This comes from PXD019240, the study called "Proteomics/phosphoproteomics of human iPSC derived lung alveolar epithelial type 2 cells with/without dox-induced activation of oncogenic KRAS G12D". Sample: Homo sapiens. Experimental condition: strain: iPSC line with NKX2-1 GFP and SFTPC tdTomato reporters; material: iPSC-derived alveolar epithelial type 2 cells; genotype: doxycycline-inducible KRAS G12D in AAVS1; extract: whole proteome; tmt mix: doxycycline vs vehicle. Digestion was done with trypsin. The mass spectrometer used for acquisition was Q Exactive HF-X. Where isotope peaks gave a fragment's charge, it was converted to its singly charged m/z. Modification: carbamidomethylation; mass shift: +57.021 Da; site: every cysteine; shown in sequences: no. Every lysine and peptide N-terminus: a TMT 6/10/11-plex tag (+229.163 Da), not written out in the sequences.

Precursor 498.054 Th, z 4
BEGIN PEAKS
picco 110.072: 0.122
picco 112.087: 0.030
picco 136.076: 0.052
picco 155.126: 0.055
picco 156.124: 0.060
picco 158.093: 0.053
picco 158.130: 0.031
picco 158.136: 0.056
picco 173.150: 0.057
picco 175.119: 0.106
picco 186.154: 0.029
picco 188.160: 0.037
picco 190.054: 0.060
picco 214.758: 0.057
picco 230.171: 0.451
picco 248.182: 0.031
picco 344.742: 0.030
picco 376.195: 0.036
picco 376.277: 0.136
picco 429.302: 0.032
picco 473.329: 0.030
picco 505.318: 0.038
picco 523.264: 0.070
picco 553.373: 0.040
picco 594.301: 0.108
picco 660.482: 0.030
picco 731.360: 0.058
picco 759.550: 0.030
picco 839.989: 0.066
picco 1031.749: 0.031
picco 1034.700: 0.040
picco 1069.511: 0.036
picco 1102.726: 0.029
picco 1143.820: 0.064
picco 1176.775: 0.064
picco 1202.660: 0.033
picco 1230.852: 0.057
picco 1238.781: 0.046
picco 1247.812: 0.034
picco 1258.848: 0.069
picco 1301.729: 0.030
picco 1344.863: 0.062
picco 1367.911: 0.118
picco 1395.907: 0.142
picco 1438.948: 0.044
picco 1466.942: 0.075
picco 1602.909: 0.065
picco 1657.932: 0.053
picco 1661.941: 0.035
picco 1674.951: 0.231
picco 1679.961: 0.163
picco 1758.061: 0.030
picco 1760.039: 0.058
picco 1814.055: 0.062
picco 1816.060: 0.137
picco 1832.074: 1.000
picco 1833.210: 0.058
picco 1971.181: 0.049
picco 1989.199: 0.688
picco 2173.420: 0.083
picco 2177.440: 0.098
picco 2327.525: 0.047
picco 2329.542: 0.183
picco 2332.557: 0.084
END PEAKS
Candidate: TKVNKHAFSGGR
Estimated confidence: almost certain
Could also be: none found
Modifications: only the fixed ones | Share of listed intensity explained: 40% | Bond coverage: 8 of 11 | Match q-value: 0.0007 | Protein's organism: Homo sapiens | Precursor neutral mass: 1988.187 Da | Stretches of unproven order: T1-K2, N4-K5, S9-G10
Assignments: Imm-H 110.072 | Imm-R-NH3 112.087 | y1-NH3 158.093 | y1 175.119 | intact tag 230.171 | b2++ 344.742 | y4 376.195 | y5 523.264 | y6 594.301 | a2 660.482 | y7 731.360 | a3 759.550 | y9 1202.660 | a5 1230.852 | b5 1258.848 | y10 1301.729 | a6 1367.911 | b6 1395.907 | a7 1438.948 | b7 1466.942 | b10 1758.061 | precursor 1989.199